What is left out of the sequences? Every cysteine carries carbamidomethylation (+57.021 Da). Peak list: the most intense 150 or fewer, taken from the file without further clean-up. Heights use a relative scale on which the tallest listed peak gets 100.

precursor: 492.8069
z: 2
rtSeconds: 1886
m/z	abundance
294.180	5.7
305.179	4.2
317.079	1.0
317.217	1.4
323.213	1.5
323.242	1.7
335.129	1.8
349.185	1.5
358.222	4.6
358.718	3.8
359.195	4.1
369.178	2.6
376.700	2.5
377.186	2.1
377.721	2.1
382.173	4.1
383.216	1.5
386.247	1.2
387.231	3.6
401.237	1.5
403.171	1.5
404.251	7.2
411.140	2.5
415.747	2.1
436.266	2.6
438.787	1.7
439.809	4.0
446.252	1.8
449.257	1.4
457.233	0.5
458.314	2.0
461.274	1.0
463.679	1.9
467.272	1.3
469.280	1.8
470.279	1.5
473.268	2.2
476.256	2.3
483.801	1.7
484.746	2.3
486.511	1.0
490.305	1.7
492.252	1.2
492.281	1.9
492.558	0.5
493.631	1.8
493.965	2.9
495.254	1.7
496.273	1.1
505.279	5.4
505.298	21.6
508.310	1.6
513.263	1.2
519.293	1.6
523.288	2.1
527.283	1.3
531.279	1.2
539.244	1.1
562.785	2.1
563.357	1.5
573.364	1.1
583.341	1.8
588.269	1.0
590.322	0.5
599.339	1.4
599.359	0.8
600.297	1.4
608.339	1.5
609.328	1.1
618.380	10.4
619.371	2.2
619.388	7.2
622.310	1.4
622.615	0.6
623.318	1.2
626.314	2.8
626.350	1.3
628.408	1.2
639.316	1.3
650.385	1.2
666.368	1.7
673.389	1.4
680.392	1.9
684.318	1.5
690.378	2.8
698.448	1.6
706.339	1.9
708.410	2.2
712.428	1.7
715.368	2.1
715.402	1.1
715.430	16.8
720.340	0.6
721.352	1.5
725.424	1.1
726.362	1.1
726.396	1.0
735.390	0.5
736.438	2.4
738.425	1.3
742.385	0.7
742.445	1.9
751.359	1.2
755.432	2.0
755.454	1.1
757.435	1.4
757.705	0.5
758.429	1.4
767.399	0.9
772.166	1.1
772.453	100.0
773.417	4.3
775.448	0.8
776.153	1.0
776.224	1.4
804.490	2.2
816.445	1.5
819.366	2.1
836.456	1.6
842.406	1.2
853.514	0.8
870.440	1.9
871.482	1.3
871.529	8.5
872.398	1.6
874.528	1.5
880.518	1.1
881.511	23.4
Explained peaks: 317.217 y3, 404.251 y4, 505.298 y5, 618.380 y6, 715.430 y7, 358.222 y7^2, 772.453 y8, 871.529 y9, 436.266 y9^2, 725.424 b8, 386.247 y4-18, 387.231 y4-17, 755.432 y8-17, 377.721 y8-18^2, 853.514 y9-18, 563.357 b6-18, 650.385 b7-18, 483.801 p-18^2, 359.195 int. ITSG, 619.388 y6 isotope
Sequence: LVGPITSGLK, firm, 99%
Chemical formula: C45H81N11O13 | Precursor error: -2.3 ppm | Bonds covered: 8 of 9 | Protein's organism: Caulobacter vibrioides | Observed mass: 983.599 Da | Residues whose order the peaks leave open: L9-K10

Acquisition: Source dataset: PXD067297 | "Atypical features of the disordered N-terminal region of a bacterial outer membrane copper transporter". The sample is from Caulobacter vibrioides NA1000. The sample: strain: NA1000; medium: PYE. Cleavage enzyme: trypsin. Instrument for these spectra: timsTOF Pro.